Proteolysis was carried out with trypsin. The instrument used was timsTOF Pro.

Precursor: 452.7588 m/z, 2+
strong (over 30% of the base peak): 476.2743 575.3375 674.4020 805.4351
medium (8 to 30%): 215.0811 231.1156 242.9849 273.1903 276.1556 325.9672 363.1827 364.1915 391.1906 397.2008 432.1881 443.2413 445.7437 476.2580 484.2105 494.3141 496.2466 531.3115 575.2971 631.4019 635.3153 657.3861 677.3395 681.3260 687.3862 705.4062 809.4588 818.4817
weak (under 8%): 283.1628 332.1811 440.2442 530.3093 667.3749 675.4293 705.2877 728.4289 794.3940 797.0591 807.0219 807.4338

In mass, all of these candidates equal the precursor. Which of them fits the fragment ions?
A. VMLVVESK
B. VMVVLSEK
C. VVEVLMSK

The peptide is VMVVLSEK (B). Matched b and y ions by option: 4 for A, 7 for B and 1 for C.

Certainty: 99%
Peak labels: 674.4020: y6, 805.4351: y7, 575.3375: y5, 476.2743: y4, 276.1556: y2, 231.1156: b2, 363.1827: y3, 657.3861: y6-NH3